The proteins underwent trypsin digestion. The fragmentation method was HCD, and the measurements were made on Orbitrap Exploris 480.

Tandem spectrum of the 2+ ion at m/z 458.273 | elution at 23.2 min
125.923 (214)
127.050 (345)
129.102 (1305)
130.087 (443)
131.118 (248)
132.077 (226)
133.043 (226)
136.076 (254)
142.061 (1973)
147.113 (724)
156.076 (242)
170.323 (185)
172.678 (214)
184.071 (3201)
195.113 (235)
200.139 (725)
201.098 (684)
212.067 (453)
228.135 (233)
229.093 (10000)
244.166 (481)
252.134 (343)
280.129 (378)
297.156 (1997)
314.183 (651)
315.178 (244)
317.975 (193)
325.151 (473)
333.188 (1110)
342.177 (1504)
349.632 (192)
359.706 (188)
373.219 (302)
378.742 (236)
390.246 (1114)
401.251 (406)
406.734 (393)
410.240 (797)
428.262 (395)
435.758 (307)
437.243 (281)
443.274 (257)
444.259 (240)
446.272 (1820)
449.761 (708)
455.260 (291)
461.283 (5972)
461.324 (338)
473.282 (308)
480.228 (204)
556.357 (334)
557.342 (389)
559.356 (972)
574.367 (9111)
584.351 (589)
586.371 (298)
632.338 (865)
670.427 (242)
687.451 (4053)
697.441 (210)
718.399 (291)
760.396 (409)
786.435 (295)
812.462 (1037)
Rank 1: (+57.02)-GNILASRK [medium, 80%]
Observed mass: 914.531 Da
Assignments:
229.09,b2+
574.37,y5+
461.28,y4+
687.45,y6+
342.18,b3+
129.10,y1-H2O+
390.25,y3+
200.14,NI-CO internal
147.11,y1+
449.76,prec-NH3++
201.10,a2+
314.18,a3+
325.15,b3-NH3+
212.07,b2-NH3+
130.09,y1-NH3+
401.25,y7++
428.26,LASR internal
557.34,y5-NH3+
556.36,y5-H2O+
373.22,y3-NH3+
455.26,b4+
443.27,y4-H2O+
315.18,ASR internal
670.43,y6-NH3+
444.26,y4-NH3+
228.14,NI internal